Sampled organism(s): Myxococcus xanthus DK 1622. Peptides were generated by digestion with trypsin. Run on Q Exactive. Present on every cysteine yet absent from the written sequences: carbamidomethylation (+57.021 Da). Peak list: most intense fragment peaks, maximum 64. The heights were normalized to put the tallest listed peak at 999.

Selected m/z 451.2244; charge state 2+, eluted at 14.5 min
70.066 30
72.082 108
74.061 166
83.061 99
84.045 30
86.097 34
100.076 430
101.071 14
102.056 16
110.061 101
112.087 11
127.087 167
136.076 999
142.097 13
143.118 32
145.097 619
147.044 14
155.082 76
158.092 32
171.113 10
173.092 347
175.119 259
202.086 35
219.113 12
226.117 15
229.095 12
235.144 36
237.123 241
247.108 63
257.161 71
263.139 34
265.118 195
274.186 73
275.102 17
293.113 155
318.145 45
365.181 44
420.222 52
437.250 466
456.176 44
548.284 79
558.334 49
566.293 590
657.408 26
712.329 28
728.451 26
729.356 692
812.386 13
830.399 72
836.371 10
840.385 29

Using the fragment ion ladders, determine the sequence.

With a charge of 2+, the precursor at m/z 451.2244 amounts to 900.434 Da as a neutral molecule.

y ions in order from the C-terminus, measured from water plus a proton (19.018):
y1 175.119: +156.101 = R
y2 274.186: +99.067 = V
y3 437.250: +163.064 = Y
y4 566.293: +129.043 = E
y5 729.356: +163.063 = Y
y6 830.399: +101.043 = T
From the final y ion to the full peptide (MH+): 71.04 = A

ATYEYVR matches; calculated mass 900.434 Da.

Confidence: very strong
Ions assigned: Imm-V = 72.082 | Imm-T = 74.061 | Imm-E-H2O = 84.045 | Imm-E = 102.056 | Imm-R-NH3 = 112.087 | Imm-Y = 136.076 | a2 = 145.097 | b2-H2O = 155.082 | y1-NH3 = 158.092 | b2 = 173.092 | y1 = 175.119 | int YV-CO = 235.144 | int TY-CO = 237.123 | int TY-H2O = 247.108 | y2-NH3 = 257.161 | int YV = 263.139 | int TY = 265.118 | y2 = 274.186 | int YE-H2O = 275.102 | int YE = 293.113 | b3-H2O = 318.145 | y5++ = 365.181 | y3-NH3 = 420.222 | y3 = 437.250 | int YEY = 456.176 | y4-H2O = 548.284 | y4 = 566.293 | y5-NH3 = 712.329 | y5 = 729.356 | y6-H2O = 812.386 | y6 = 830.399